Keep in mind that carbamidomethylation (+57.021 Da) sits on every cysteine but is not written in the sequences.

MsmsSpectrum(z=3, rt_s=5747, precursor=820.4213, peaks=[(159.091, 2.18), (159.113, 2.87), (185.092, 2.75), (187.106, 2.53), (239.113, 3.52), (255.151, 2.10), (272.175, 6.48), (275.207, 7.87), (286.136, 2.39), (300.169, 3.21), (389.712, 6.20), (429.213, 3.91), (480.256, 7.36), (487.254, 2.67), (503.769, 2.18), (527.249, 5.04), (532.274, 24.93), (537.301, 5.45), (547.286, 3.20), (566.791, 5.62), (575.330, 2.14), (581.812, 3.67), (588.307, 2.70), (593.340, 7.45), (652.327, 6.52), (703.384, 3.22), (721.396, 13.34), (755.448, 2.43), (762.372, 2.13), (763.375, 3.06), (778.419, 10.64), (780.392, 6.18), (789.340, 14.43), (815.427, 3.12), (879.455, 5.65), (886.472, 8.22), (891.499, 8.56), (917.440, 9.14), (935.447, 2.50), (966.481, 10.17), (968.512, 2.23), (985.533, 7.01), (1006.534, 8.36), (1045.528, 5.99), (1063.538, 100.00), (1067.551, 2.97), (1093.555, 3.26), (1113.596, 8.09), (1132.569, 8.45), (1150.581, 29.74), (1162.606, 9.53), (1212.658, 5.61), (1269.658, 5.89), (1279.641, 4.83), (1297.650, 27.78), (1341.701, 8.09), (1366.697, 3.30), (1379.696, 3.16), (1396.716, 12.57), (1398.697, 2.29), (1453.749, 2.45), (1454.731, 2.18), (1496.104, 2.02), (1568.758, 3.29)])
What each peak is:
- 275.207: y2
- 537.301: y4
- 652.327: y5
- 780.392: y6
- 879.455: y7
- 966.481: y8
- 1063.538: y9
- 532.274: y9²⁺
- 1162.606: y10
- 581.812: y10²⁺
- 1366.697: y12
- 1568.758: y14
- 239.113: b2
- 480.256: b4
- 593.340: b5
- 721.396: b6
- 778.419: b7
- 389.712: b7²⁺
- 891.499: b8
- 1006.534: b9
- 503.769: b9²⁺
- 1093.555: b10
- 547.286: b10²⁺
- 1150.581: b11
- 1297.650: b12
- 1396.716: b13
- 187.106: y3-NH3²⁺
- 762.372: y6-H2O
- 1045.528: y9-H2O
- 575.330: b5-H2O
- 703.384: b6-H2O
- 1132.569: b11-H2O
- 566.791: b11-H2O²⁺
- 1279.641: b12-H2O
- 1379.696: b13-NH3
- 1269.658: a12
- 185.092: int. PS
Possible identities:
1. HTLQLQGLDSGFVPSVQDFDKK [0.99]
Mods: none; Chemical formula: C110H171N29O35; Error: -2.9 ppm; Share of listed intensity explained: 76%; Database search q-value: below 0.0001; From protein: Oxysterol-binding protein-related protein 9 (OSBPL9, Q96SU4); Species: Homo sapiens; Neutral mass: 2458.242 Da; Stretches of unproven order: H1-T2, L3-Q4, F19-D20

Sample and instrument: The origin of the sample is Homo sapiens. Sample details: material: retinal pigment epithelium, organelle-enriched fraction; clinical group: early AMD (Minnesota Grading System stage 2). Peptides were produced with trypsin as the protease. What were the spectra measured on? Orbitrap Fusion Lumos.